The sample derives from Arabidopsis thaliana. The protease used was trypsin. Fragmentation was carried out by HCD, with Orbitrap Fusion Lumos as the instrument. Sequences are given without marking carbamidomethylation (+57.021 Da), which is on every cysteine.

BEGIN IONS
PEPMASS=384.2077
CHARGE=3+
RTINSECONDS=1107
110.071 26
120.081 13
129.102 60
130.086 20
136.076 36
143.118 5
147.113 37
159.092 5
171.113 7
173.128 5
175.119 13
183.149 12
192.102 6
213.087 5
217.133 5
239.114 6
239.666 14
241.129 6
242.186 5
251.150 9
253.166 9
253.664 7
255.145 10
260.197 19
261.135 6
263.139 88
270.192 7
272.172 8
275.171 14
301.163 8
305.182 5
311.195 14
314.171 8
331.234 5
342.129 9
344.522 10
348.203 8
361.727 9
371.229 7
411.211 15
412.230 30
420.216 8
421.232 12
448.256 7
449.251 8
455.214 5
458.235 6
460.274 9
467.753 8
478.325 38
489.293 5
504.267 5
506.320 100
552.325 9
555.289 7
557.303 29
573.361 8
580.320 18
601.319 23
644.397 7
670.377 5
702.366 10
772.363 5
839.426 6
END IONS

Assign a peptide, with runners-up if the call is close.
TPLHTPDELK
Certainty: confident, 99%
Could also be: none

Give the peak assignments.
{"110.071": "H immonium", "129.102": "y1-H2O", "130.086": "y1-NH3", "147.113": "y1", "171.113": "a2", "242.186": "y2-H2O", "260.197": "y2", "301.163": "y5^2", "342.129": "int(PDE)", "348.203": "int(PLH)", "371.229": "y3-H2O", "411.211": "y7-H2O^2", "420.216": "y7^2", "449.251": "b4", "455.214": "int(PDEL)", "467.753": "y8-H2O^2", "504.267": "y4", "601.319": "y5", "702.366": "y6", "839.426": "y7"}

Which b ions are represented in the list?
b4.

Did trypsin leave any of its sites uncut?
Count: 0.